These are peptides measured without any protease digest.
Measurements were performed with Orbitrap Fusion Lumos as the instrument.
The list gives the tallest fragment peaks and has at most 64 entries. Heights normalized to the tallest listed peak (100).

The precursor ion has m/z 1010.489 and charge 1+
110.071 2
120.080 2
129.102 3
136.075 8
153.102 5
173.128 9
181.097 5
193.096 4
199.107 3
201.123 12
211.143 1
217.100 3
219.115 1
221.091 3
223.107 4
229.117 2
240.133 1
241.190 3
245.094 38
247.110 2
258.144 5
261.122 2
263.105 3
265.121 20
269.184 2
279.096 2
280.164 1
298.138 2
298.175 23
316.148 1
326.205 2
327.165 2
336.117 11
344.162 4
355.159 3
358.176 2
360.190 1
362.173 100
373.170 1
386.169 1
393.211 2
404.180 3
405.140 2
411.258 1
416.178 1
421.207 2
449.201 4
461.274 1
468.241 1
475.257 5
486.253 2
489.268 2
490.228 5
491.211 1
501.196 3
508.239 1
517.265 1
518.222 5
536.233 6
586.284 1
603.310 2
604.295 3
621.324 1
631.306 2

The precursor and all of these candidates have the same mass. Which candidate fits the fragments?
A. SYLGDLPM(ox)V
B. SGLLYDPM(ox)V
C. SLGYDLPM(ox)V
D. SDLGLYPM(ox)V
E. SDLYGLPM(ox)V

Answer: C

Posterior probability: 99%
Fragment annotation:
y3+: 362.173
int PM(ox): 245.094
y3-CH4SO+: 298.175
y2+: 265.121
b2+: 201.123
int GYD: 336.117
a2+: 173.128
imm Y: 136.075
b5+: 536.233
b3+: 258.144
b5-H2O+: 518.222
y4+: 475.257
int LGYD: 449.201
int GY-CO: 193.096
y3-H2O+: 344.162
int GY: 221.091
int PM(ox)-CO: 217.100
a4+: 393.211
int DL: 229.117
int YD: 279.096
b6-H2O+: 631.306
b4+: 421.207
int LPM(ox): 358.176
y2-H2O+: 247.110
y4-CH4SO+: 411.258
int LP: 211.143
a5+: 508.239